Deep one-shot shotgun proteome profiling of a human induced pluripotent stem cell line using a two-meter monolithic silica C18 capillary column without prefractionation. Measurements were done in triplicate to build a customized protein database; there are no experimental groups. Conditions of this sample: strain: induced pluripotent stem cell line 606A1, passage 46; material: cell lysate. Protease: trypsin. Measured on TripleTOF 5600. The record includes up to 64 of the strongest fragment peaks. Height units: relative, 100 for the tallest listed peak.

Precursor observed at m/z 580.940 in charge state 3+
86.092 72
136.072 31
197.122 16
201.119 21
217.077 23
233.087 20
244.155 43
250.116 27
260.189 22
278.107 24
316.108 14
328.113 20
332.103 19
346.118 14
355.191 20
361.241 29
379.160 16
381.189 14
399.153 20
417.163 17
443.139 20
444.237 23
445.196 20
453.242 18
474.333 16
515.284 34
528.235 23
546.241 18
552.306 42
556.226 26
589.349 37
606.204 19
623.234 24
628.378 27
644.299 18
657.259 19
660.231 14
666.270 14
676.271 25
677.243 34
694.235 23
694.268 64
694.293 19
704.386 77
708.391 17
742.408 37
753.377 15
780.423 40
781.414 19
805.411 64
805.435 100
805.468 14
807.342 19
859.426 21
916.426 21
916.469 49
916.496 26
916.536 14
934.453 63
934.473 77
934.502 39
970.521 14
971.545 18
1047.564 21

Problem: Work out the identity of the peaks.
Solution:
m/z 361.241: y3
m/z 474.333: y4
m/z 589.349: y5
m/z 704.386: y6
m/z 805.435: y7
m/z 934.473: y8
m/z 1047.564: y9
m/z 379.160: b3
m/z 623.234: b5
m/z 694.268: b6
m/z 807.342: b7
m/z 916.469: y8-18
m/z 515.284: y9-18^2
m/z 606.204: b5-17
m/z 677.243: b6-17
m/z 250.116: a2
m/z 666.270: a6
m/z 417.163: internal-TDEA
m/z 445.196: internal-TDDL

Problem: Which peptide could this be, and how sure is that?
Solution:
1) NYTDEAIETDDLTIK (prob. 99%)

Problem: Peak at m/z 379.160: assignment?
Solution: The ion b3 gives the peak at m/z 379.160; it corresponds to the first 3 residues (NYT), charge 1+.